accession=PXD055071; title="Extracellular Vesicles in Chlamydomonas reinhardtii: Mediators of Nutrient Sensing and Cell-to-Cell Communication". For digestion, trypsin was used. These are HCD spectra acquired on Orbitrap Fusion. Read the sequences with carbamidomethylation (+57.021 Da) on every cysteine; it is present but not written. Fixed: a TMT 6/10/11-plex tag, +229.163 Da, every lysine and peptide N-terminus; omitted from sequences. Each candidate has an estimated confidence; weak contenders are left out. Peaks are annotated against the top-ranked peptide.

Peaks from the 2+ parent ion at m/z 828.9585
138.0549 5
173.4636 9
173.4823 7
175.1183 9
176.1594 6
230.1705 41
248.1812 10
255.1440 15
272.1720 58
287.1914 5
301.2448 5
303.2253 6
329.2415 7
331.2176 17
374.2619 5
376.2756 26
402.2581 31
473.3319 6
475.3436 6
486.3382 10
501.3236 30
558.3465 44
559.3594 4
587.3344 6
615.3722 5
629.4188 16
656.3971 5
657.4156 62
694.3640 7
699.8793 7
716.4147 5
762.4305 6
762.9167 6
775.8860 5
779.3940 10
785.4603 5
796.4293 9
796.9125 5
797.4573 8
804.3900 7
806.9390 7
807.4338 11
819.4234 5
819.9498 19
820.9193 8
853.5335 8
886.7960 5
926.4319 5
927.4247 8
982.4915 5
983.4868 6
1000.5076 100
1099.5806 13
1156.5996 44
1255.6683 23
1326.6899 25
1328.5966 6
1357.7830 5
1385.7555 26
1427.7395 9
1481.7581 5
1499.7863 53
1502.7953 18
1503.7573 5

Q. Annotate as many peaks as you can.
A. 175.1183 -> y1 | 272.1720 -> y2 | 804.3900 -> y8 | 1000.5076 -> y10 | 1099.5806 -> y11 | 1156.5996 -> y12 | 1255.6683 -> y13 | 1326.6899 -> y14 | 331.2176 -> b1 | 402.2581 -> b2 | 501.3236 -> b3 | 558.3465 -> b4 | 657.4156 -> b5 | 853.5335 -> b7 | 1385.7555 -> b13 | 255.1440 -> y2-17 | 982.4915 -> y10-18 | 983.4868 -> y10-17 | 303.2253 -> a1 | 374.2619 -> a2 | 473.3319 -> a3 | 629.4188 -> a5 | 819.9498 -> precursor-18(2+) | 230.1705 -> whole tag

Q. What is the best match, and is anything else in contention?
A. TAVGVPVSTSAGEPR
Conf.: high, 99%
Alternatives: none

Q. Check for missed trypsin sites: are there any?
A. No, none.

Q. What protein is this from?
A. ERD4-related membrane protein (CHLRE_08g360600v5, A0A2K3DGI6), residues 409 to 423.